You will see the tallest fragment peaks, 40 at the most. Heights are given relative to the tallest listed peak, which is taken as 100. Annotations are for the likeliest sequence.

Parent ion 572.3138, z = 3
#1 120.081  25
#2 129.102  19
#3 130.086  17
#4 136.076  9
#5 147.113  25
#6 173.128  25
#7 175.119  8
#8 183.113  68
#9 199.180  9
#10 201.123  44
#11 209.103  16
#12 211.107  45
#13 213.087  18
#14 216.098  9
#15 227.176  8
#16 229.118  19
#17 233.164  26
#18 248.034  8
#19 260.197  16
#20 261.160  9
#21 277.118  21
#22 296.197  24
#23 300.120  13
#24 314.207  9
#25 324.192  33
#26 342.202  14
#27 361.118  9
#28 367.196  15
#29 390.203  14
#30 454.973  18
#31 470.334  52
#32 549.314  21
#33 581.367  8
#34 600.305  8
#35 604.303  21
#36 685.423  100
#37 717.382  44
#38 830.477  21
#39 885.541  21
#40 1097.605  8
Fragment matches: 120.081 Imm-F | 129.102 y1-18 | 130.086 y1-17 | 147.113 y1 | 199.180 int(II-28) | 201.123 a2 | 211.107 b2-18 | 213.087 int(PD) | 216.098 int(SQ) | 227.176 int(II) | 229.118 b2 | 233.164 int(IF-28) | 260.197 y2 | 261.160 int(IF) | 277.118 int(FE) | 300.120 int(PDS) | 314.207 a3 | 324.192 b3-18 | 342.202 b3 | 390.203 int(IFE) | 470.334 y4 | 549.314 y10^2 | 581.367 y5-17 | 600.305 b5-18 | 685.423 y6 | 885.541 y8
ID: (+42.01)-SVIFEPDSISQPIIK (confidence 0.99)
Elemental formula: C79H127N17O25; Calculated monoisotopic mass: 1713.9189 Da; Error: +0.4 ppm; Matched intensity: 67%; Cleavages seen: 8 of 14; From protein: Protein FAN (NSMAF, Q92636); Protein positions: 62-76; Species: Homo sapiens; Observed mass: 1713.920 Da; Order not fixed by the main ion series: S1-V2, F4-E5, P6-D7, S8-I9, S10-Q11, P12-I13

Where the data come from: organism=Homo sapiens. Enzyme used for proteolysis: trypsin. Precursor fragmentation: HCD.